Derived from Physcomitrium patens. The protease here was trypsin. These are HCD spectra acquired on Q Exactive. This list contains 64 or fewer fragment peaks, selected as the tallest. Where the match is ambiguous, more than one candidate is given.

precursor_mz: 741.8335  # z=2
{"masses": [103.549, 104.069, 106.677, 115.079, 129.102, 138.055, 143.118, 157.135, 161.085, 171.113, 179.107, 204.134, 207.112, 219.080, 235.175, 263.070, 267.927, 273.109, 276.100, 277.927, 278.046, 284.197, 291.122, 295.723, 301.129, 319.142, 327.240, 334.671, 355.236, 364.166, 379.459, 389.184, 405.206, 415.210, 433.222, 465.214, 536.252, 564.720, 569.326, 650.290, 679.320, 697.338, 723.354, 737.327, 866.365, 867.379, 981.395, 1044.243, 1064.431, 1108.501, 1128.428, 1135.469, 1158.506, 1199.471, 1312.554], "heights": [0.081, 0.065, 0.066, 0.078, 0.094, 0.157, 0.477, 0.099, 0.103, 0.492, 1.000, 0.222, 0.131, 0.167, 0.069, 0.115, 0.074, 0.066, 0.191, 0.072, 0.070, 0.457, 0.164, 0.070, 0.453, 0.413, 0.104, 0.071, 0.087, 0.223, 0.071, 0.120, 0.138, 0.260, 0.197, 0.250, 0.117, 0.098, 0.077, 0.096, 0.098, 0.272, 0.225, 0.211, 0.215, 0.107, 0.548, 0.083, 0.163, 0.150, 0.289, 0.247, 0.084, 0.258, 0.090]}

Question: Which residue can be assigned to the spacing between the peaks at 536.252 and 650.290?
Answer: A difference of 114.038 is observed; it matches asparagine (N), residue mass 114.043.

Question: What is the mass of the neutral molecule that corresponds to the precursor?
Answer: 1481.652 Da, where the mass equals 2 times (m/z − 1.00728).

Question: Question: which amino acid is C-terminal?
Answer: Lysine [K].

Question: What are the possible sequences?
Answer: GILAM(ox)DESNATC(cam)GK
Probability correct: 99%
Close rivals: none

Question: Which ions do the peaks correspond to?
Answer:
204.134: y2
364.166: y3
465.214: y4
536.252: y5
650.290: y6
737.327: y7
866.365: y8
981.395: y9
1128.428: y10
564.720: y10 2+
1199.471: y11
1312.554: y12
171.113: b2
284.197: b3
355.236: b4
129.102: y1-H2O
1064.431: y10-CH4SO
1135.469: y11-CH4SO
143.118: a2
327.240: a4

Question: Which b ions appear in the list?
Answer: b2, b3 and b4.